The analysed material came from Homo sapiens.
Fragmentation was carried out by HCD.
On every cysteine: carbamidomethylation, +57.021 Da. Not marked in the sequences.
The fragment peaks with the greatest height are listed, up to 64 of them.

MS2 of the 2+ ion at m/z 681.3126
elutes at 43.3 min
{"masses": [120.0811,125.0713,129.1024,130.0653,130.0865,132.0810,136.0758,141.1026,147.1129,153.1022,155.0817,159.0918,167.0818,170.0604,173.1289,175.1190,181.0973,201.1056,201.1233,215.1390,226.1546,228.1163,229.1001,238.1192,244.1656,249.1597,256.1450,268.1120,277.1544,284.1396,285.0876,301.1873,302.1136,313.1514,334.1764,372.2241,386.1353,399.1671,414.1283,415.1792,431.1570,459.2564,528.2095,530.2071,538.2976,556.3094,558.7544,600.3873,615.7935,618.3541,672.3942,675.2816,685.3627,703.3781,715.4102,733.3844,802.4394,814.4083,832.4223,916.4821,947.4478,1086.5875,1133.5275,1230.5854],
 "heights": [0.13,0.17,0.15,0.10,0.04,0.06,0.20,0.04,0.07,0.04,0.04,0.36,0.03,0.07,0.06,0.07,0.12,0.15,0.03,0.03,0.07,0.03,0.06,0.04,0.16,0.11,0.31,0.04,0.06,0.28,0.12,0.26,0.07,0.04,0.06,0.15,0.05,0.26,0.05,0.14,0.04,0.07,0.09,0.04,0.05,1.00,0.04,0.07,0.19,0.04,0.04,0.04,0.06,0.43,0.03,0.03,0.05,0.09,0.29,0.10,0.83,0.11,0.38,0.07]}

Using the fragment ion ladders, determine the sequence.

Precursor (2+) at m/z 681.3126: neutral mass 1360.611 Da.

y series, read from the C-terminus, starting from water plus a proton (19.018):
y1 147.1129: +128.0951 = K
y2 244.1656: +97.0527 = P
y3 301.1873: +57.0217 = G
y4 372.2241: +71.0368 = A
y5 459.2564: +87.0323 = S
y6 556.3094: +97.0530 = P
y7 703.3781: +147.0687 = F
y8 832.4223: +129.0442 = E
y9 947.4478: +115.0255 = D
y10 1133.5275: +186.0797 = W
y11 1230.5854: +97.0579 = P
Whole peptide (MH+) minus the last y ion: 131.03 = M

Beginning at a proton (1.007), read the b ions from the N-terminus:
b2 229.1001: +228.0928 = a gap consistent with D + L/I, or E + V, or M + P, or N + N
b3 415.1792: +186.0791 = W
b4 530.2071: +115.0279 = D

Calculated mass 1360.612 Da; matched peptide MPWDEFPSAGPK.

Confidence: 0.99
What each peak is:
* 120.0811 = imm. F
* 129.1024 = y1-H2O
* 130.0865 = y1-NH3
* 147.1129 = y1
* 155.0817 = internal GP
* 159.0918 = imm. W
* 201.1056 = a2
* 226.1546 = y2-H2O
* 229.1001 = b2
* 244.1656 = y2
* 256.1450 = internal PW-CO
* 284.1396 = internal PW
* 301.1873 = y3
* 302.1136 = internal WD
* 313.1514 = internal PSAG
* 372.2241 = y4
* 399.1671 = internal PWD
* 415.1792 = b3
* 431.1570 = internal WDE
* 459.2564 = y5
* 528.2095 = internal PWDE
* 530.2071 = b4
* 538.2976 = y6-H2O
* 556.3094 = y6
* 558.7544 = y10-NH3++
* 615.7935 = y11++
* 675.2816 = internal PWDEF
* 685.3627 = y7-H2O
* 703.3781 = y7
* 814.4083 = y8-H2O
* 832.4223 = y8
* 947.4478 = y9
* 1133.5275 = y10
* 1230.5854 = y11